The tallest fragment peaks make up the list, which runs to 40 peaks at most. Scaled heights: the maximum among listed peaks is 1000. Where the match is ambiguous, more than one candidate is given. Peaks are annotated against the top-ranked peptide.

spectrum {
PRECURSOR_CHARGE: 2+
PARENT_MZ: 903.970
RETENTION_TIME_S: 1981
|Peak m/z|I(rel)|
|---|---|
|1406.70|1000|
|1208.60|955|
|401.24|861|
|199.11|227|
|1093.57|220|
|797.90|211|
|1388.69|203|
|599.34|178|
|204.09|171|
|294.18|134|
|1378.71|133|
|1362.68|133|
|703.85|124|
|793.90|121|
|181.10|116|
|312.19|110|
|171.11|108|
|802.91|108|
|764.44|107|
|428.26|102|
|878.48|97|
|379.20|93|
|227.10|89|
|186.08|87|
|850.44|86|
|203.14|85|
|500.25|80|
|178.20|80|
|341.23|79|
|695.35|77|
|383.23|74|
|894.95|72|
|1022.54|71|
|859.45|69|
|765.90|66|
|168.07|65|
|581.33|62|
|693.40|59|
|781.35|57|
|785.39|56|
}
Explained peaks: 203.14 [y2 +LA], 401.24 [y4 +PT], 599.34 [y6 +PT], 341.23 [b3 +ALR], 428.26 [b4 +S], 693.40 [b7 +PPA], 764.44 [b8 +A], 878.48 [b9 +N], 1022.54 [b11 +GS], 1093.57 [b12 +A], 1208.60 [b13 +D], 1406.70 [b15 +PT], 703.85 [b15^2], 802.91 [b17^2 +PT], 859.45 [b18^2 +L], 383.23 [y4-18], 581.33 [y6-18], 1388.69 [b15-18], 695.35 [b15-17^2], 793.90 [b17-18^2], 850.44 [b18-18^2], 1378.71 [a15], 171.11 [int. PT-28], 181.10 [int. PT-18], 199.11 [int. PT], 294.18 [int. PTL-18], 312.19 [int. PTL]
Likeliest peptide: ALRSPPAANGSADPTPTLA, 99%
Modified residues: none
Elemental formula: C77H127N23O27
Intensity explained: 82%
Backbone bonds with an ion: 11 of 18
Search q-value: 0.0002
Protein: ATP-dependent Clp protease proteolytic subunit (LOC112285972, A0A2K1K7Q7)
Protein's organism: Physcomitrium patens
Neutral mass: 1805.925 Da

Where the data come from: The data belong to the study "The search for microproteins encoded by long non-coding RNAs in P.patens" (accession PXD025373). Taxonomy: Physcomitrium patens. Peptidomic mass spectrometry of the moss Physcomitrella patens was used to validate translation of small open reading frames predicted in long non-coding RNAs. Conditions of this sample: material: gametophore; extract: endogenous peptides. The peptides under study were measured in the absence of a protease digestion step. The instrument in this experiment was Q Exactive HF; ions were fragmented by HCD.